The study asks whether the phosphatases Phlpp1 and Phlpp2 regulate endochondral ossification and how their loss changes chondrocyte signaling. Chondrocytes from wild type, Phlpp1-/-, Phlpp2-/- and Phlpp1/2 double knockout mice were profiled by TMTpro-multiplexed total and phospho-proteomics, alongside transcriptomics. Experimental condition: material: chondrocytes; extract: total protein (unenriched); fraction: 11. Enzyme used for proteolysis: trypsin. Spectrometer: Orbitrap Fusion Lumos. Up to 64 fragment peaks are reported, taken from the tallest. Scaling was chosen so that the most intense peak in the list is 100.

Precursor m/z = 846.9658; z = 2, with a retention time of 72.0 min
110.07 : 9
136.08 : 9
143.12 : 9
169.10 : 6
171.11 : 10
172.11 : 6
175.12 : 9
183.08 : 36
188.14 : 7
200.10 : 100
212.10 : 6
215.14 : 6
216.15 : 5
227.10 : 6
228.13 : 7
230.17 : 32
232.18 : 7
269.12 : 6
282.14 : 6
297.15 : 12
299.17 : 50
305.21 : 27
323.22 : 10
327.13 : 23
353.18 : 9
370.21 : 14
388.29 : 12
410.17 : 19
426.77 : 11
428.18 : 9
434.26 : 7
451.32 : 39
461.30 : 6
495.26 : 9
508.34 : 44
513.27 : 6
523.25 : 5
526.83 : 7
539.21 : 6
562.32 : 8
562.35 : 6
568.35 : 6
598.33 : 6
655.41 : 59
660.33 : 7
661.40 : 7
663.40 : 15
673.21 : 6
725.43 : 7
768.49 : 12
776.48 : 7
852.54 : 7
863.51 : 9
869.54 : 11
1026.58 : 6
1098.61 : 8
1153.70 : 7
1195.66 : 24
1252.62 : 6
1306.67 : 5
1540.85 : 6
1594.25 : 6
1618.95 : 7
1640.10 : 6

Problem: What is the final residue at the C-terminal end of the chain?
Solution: K = lysine.

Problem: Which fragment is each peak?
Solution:
ion	m/z
y1	451.32
y2	508.34
y3	655.41
y4	768.49
y5	869.54
y8	1098.61
y9	1195.66
y9 2+	598.33
b2	200.10
b3	299.17
b4	370.21
b2-NH3	183.08
b3-NH3	282.14
b4-NH3	353.18
a2	172.11
int(VA-CO)	143.12
int(VA)	171.11
int(PGG)	212.10
int(TI)	215.14
int(QV)	228.13
int(AQP)	297.15
int(PGGD)	327.13
int(PGGDT)	428.18
cleaved tag	305.21

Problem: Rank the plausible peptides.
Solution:
- AQVAQPGGDTIFGK[TMTpro] [0.99]

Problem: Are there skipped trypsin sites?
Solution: No, none.